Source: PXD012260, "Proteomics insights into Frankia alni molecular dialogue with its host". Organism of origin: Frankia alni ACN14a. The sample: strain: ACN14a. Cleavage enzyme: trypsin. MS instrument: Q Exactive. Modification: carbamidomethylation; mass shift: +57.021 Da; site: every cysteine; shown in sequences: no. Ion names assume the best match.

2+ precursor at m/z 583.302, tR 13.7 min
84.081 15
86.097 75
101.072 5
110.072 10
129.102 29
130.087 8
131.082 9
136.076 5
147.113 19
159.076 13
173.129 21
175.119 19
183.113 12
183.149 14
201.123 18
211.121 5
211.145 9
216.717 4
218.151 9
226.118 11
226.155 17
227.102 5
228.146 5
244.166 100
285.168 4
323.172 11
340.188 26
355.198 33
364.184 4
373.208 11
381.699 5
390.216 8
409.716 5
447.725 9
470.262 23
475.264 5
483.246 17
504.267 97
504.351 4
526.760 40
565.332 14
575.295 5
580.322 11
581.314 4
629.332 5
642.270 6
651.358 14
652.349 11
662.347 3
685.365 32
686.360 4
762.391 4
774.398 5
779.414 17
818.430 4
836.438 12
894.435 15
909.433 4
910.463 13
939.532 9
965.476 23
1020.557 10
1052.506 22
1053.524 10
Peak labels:
147.113	y1 +K
580.322	y4 +NRY
651.358	y5 +A
779.414	y6 +Q
390.216	y6²⁺
894.435	y7 +D
447.725	y7²⁺
965.476	y8 +A
483.246	y8²⁺
1052.506	y9 +S
526.760	y9²⁺
201.123	b2 +IS
129.102	y1-H2O
130.087	y1-NH3
762.391	y6-NH3
381.699	y6-NH3²⁺
183.113	b2-H2O
173.129	a2
244.166	a3
131.082	internal SA-CO
159.076	internal SA
84.081	Imm-K-NH3
86.097	Imm-L/I
101.072	Imm-Q
136.076	Imm-Y
Likeliest peptide: ISADQANRYK (99%)
Calculated monoisotopic mass: 1164.5887 Da; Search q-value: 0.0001; Protein: Fatty acid oxidation complex alpha-subunit (FRAAL2096, Q0RNZ0); Residues: 399-408; Measured neutral mass: 1164.589 Da; Order not fixed by the main ion series: N7-Y9
Probably mixed in: ARPAAAGGPSLAK (2+, m/z 583.84): y2 218.151, b2 228.146, b8 652.349, b10 836.438, y11 939.532, b12 1020.557